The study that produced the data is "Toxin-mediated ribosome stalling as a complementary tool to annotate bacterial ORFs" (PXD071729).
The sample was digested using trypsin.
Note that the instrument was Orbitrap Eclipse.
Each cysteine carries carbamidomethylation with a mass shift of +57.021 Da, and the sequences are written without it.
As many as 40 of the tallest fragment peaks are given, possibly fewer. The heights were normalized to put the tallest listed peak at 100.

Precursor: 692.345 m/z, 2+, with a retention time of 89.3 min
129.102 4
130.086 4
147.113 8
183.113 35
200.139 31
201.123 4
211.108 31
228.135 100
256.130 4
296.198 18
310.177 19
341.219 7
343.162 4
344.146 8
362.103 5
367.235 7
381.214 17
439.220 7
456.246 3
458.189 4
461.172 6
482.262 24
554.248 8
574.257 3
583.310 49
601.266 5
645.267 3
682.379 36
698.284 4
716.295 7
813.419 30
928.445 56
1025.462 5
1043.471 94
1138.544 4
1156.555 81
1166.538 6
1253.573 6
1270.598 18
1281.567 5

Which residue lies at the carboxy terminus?
Lysine, symbol K.

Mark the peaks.
147.113 is y(1)+; 310.177 is y(2)+; 381.214 is y(3)+; 482.262 is y(4)+; 583.310 is y(5)+; 682.379 is y(6)+; 813.419 is y(7)+; 928.445 is y(8)+; 1043.471 is y(9)+; 1156.555 is y(10)+; 1270.598 is y(11)+; 228.135 is b(2)+; 341.219 is b(3)+; 456.246 is b(4)+; 129.102 is y(1)-H2O+; 130.086 is y(1)-NH3+; 1025.462 is y(9)-H2O+; 1138.544 is y(10)-H2O+; 1253.573 is y(11)-NH3+; 211.108 is b(2)-NH3+; 439.220 is b(4)-NH3+; 554.248 is b(5)-NH3+; 200.139 is a(2)+; 183.113 is VT-H2O internal; 201.123 is VT internal; 343.162 is NLD internal; 344.146 is LDD internal; 362.103 is DDM internal; 458.189 is NLDD internal; 461.172 is DDMV internal

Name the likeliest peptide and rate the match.
1. LNLDDMVTTAYK, near certain

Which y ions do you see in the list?
y1, y2, y3, y4, y5, y6, y7, y8, y9, y10 and y11.